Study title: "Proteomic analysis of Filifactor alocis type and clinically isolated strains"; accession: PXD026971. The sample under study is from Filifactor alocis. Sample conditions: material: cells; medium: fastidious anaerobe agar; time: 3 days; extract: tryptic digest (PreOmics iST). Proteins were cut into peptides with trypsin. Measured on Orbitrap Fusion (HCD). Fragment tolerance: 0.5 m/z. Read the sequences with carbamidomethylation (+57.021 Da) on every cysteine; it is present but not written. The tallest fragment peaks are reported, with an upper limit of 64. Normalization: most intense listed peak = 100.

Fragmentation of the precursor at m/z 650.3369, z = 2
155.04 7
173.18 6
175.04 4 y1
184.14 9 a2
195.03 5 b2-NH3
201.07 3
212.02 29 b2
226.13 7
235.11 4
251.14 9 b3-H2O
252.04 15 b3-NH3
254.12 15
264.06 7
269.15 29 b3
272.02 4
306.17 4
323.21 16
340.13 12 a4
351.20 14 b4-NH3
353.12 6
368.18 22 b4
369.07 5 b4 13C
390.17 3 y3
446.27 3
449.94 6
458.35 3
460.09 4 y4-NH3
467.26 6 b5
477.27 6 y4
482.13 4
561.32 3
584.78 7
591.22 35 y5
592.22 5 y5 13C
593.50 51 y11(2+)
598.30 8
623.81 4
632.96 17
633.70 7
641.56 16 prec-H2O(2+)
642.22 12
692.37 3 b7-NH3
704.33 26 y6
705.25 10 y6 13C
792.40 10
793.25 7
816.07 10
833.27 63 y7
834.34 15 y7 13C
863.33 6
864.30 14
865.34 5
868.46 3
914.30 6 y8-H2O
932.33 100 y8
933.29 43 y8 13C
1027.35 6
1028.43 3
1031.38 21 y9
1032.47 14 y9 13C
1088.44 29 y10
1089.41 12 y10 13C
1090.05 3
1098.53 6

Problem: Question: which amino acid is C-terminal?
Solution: R = arginine.

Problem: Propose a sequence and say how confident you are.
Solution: NPGVVELNSSQR
Posterior probability: 0.99

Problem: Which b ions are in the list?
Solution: b2, b3, b4 and b5.

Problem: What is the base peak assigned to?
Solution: The ion y8 accounts for m/z 932.33: the last 8 residues (VELNSSQR), charge 1+.

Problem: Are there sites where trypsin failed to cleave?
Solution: The peptide contains none.